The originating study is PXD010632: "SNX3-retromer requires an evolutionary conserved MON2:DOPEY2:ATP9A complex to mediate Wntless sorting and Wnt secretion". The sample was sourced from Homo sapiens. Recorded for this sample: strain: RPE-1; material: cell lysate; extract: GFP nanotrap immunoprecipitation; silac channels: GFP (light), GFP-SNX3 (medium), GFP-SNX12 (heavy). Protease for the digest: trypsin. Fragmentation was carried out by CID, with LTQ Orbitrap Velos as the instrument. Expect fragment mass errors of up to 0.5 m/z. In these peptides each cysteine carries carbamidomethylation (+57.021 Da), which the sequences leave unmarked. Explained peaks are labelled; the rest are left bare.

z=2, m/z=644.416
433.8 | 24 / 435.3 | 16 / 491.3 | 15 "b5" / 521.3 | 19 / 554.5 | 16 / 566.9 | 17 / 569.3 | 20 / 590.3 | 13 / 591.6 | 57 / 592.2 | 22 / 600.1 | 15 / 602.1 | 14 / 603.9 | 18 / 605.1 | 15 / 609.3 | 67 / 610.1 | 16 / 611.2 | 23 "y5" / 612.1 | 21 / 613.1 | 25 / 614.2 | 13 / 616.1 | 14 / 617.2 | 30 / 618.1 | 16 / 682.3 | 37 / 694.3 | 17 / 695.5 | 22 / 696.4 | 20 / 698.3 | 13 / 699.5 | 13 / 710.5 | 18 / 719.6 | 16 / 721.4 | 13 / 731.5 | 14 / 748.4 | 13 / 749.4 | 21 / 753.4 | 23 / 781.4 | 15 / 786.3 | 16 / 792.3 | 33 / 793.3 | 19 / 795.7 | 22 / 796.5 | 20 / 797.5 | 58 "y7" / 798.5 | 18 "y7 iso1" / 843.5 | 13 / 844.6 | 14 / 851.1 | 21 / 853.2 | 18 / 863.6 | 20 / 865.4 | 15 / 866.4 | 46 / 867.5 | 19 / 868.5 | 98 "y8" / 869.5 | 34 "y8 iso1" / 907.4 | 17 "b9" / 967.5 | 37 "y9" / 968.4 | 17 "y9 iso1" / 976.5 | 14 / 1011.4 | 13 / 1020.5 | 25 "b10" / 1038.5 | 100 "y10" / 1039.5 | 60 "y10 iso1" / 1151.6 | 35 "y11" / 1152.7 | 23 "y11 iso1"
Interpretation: K[Label:13C(6)15N(2)]LAVASVTEILK[Label:13C(6)15N(2)] (confidence 0.99)
Modified residues: a heavy SILAC label on K1 and a heavy SILAC label on K12
Matched intensity: 35%
Protein match: DnaJ homolog subfamily C member 13 (DNAJC13, O75165)
Protein's organism: Homo sapiens
Measured neutral mass: 1286.817 Da
Residues whose order the peaks leave open: S6-V7, T8-E9, L11-K12